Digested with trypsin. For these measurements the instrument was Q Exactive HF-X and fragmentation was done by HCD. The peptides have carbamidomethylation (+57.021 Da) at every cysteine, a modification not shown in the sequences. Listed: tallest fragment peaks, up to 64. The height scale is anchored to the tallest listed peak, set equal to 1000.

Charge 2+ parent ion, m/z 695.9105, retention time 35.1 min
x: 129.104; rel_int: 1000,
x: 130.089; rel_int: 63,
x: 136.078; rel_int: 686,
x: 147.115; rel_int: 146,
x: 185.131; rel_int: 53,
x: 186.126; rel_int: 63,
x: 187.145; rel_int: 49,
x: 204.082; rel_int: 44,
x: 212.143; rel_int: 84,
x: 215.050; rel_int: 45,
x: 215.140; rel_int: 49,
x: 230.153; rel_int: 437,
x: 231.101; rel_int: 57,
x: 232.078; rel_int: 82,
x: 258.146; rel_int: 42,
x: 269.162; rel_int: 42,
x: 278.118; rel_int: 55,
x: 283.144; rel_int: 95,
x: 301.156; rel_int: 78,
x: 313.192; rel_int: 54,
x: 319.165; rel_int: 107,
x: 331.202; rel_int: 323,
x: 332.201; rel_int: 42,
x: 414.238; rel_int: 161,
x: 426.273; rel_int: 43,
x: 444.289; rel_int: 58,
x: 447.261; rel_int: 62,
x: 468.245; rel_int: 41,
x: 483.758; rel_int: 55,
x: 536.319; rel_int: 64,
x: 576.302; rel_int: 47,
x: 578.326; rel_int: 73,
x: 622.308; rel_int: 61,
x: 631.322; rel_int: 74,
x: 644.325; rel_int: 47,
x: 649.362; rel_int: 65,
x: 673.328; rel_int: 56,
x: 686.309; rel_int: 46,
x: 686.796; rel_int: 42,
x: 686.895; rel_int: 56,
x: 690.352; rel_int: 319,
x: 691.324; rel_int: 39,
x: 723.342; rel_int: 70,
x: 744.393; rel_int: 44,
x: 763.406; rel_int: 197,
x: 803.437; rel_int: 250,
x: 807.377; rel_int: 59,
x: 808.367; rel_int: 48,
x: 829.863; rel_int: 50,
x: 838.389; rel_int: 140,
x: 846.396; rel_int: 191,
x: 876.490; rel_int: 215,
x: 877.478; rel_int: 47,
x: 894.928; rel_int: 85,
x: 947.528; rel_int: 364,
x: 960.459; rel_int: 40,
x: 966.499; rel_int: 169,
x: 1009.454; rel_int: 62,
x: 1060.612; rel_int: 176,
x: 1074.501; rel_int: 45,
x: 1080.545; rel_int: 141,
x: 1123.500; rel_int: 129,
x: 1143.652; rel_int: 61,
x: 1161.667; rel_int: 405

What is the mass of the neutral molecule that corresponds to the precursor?
First m/z − 1.00728, then × 2: 1389.806 Da.

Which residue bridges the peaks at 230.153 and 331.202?
The interval measures 101.049 and matches threonine (T), residue mass 101.048.

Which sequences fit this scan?
TKTIAINAGSSSLK
Reliability: 99%

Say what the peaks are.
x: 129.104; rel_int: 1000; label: y1-H2O,
x: 130.089; rel_int: 63; label: y1-NH3,
x: 136.078; rel_int: 686; label: ?,
x: 147.115; rel_int: 146; label: y1,
x: 185.131; rel_int: 53; label: ?,
x: 186.126; rel_int: 63; label: ?,
x: 187.145; rel_int: 49; label: ?,
x: 204.082; rel_int: 44; label: ?,
x: 212.143; rel_int: 84; label: b2-H2O,
x: 215.050; rel_int: 45; label: ?,
x: 215.140; rel_int: 49; label: ?,
x: 230.153; rel_int: 437; label: b2,
x: 231.101; rel_int: 57; label: ?,
x: 232.078; rel_int: 82; label: ?,
x: 258.146; rel_int: 42; label: ?,
x: 269.162; rel_int: 42; label: ?,
x: 278.118; rel_int: 55; label: ?,
x: 283.144; rel_int: 95; label: ?,
x: 301.156; rel_int: 78; label: ?,
x: 313.192; rel_int: 54; label: b3-H2O,
x: 319.165; rel_int: 107; label: ?,
x: 331.202; rel_int: 323; label: b3,
x: 332.201; rel_int: 42; label: ?,
x: 414.238; rel_int: 161; label: ?,
x: 426.273; rel_int: 43; label: b4-H2O,
x: 444.289; rel_int: 58; label: b4,
x: 447.261; rel_int: 62; label: ?,
x: 468.245; rel_int: 41; label: ?,
x: 483.758; rel_int: 55; label: ?,
x: 536.319; rel_int: 64; label: ?,
x: 576.302; rel_int: 47; label: ?,
x: 578.326; rel_int: 73; label: y6,
x: 622.308; rel_int: 61; label: ?,
x: 631.322; rel_int: 74; label: ?,
x: 644.325; rel_int: 47; label: ?,
x: 649.362; rel_int: 65; label: y7,
x: 673.328; rel_int: 56; label: ?,
x: 686.309; rel_int: 46; label: ?,
x: 686.796; rel_int: 42; label: ?,
x: 686.895; rel_int: 56; label: ?,
x: 690.352; rel_int: 319; label: ?,
x: 691.324; rel_int: 39; label: ?,
x: 723.342; rel_int: 70; label: ?,
x: 744.393; rel_int: 44; label: ?,
x: 763.406; rel_int: 197; label: y8,
x: 803.437; rel_int: 250; label: ?,
x: 807.377; rel_int: 59; label: ?,
x: 808.367; rel_int: 48; label: ?,
x: 829.863; rel_int: 50; label: ?,
x: 838.389; rel_int: 140; label: ?,
x: 846.396; rel_int: 191; label: ?,
x: 876.490; rel_int: 215; label: y9,
x: 877.478; rel_int: 47; label: ?,
x: 894.928; rel_int: 85; label: ?,
x: 947.528; rel_int: 364; label: y10,
x: 960.459; rel_int: 40; label: ?,
x: 966.499; rel_int: 169; label: ?,
x: 1009.454; rel_int: 62; label: ?,
x: 1060.612; rel_int: 176; label: y11,
x: 1074.501; rel_int: 45; label: ?,
x: 1080.545; rel_int: 141; label: ?,
x: 1123.500; rel_int: 129; label: ?,
x: 1143.652; rel_int: 61; label: y12-H2O,
x: 1161.667; rel_int: 405; label: y12